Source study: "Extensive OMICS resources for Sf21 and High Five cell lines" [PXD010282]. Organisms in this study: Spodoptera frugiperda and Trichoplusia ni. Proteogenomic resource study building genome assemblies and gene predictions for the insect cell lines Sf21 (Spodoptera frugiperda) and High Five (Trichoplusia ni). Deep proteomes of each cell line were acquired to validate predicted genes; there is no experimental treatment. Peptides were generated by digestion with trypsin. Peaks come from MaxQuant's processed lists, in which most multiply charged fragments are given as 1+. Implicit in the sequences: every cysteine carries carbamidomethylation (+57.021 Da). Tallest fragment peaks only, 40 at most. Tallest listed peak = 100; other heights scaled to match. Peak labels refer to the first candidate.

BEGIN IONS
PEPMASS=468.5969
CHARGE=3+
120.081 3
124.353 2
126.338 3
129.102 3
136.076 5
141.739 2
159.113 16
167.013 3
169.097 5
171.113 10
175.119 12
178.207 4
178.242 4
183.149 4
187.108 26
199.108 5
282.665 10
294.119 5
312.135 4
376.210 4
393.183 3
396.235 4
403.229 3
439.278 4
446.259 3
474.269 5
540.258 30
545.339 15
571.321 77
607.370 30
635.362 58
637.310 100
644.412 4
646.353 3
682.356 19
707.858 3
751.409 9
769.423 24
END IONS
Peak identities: [(175.119, "y1"), (282.665, "b6++"), (376.210, "y7-H2O++"), (396.235, "b4"), (403.229, "y3"), (474.269, "y4"), (571.321, "y5"), (607.370, "a7"), (635.362, "b7"), (751.409, "y7-H2O"), (769.423, "y7")]
Putative peptide: ARPAAPAPTPALDR
Assignment confidence: near certain, 99%
PTMs: none
Elemental formula: C61H102N20O18
Cleavages seen: 7 of 13
Taxon: Trichoplusia ni